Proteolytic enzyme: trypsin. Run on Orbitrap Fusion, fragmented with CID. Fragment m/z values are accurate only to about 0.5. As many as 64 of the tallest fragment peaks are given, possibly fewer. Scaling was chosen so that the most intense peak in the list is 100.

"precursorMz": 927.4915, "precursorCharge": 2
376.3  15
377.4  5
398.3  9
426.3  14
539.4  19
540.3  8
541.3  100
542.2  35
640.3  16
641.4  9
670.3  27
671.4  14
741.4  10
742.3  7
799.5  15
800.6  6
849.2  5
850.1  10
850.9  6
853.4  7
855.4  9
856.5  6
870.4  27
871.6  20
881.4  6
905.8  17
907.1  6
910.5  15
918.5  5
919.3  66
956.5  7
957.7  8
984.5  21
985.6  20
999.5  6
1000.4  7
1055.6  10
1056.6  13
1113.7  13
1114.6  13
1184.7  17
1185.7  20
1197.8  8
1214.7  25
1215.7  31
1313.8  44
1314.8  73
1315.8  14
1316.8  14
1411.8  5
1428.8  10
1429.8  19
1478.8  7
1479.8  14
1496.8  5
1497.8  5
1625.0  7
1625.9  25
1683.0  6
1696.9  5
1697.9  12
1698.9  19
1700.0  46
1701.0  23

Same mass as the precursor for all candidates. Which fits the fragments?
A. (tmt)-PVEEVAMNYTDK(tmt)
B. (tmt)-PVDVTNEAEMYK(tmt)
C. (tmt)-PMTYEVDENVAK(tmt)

Choice B ((tmt)-PVDVTNEAEMYK(tmt)). The b and y ions that match come to 6 for A, 20 for B and 2 for C.

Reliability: 99%
Ion assignments: 376.3 [y1] | 377.4 [y1 M+1] | 398.3 [a2] | 426.3 [b2] | 539.4 [y2] | 540.3 [y2 M+1] | 541.3 [b3] | 542.2 [b3 M+1] | 640.3 [b4] | 670.3 [y3] | 671.4 [y3 M+1] | 741.4 [b5] | 799.5 [y4] | 800.6 [y4 M+1] | 853.4 [y5-17] | 855.4 [b6] | 856.5 [b6 M+1] | 870.4 [y5] | 918.5 [precursor-18(2+)] | 956.5 [a7] | 984.5 [b7] | 999.5 [y6] | 1055.6 [b8] | 1113.7 [y7] | 1184.7 [b9] | 1214.7 [y8] | 1313.8 [y9] | 1411.8 [y10-17] | 1428.8 [y10] | 1478.8 [b11]